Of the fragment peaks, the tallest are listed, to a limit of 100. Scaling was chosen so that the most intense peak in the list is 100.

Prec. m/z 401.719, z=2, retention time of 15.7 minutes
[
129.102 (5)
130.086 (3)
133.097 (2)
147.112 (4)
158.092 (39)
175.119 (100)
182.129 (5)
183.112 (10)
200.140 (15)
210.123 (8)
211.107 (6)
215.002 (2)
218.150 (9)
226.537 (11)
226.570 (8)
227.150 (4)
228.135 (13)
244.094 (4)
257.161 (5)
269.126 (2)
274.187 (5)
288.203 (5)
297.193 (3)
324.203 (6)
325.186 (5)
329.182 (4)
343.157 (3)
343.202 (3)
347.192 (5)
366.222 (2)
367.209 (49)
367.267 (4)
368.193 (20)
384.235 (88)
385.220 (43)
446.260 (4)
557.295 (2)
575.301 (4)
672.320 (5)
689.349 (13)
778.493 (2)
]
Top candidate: INEVEAK
Confidence in the match: very strong
Other candidates: n/a
Modifications: none; Elemental formula: C34H59N9O13; Bond coverage: 6 of 6; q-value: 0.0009; Protein match: S-layer protein (Ferpe_0956, H9UC23); Organism: Fervidobacterium pennivorans; Observed mass: 801.423 Da; Residues the ladder does not order: none
Ion assignments:
200.14: a2
689.35: y6
228.14: b2
218.15: y2
210.12: b2-H2O
211.11: b2-NH3
129.10: y1-H2O
672.32: y6-NH3
347.19: y3
575.30: y5
446.26: y4
147.11: y1
329.18: a3
130.09: y1-NH3
557.30: y5-H2O

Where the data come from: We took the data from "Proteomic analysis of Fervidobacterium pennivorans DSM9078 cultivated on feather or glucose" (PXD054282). Taxon: Fervidobacterium pennivorans DSM 9078. Sample details: strain: DSM 9078; genome: CP003260. Digestion protease: trypsin. Instrument of acquisition: Orbitrap Exploris 480.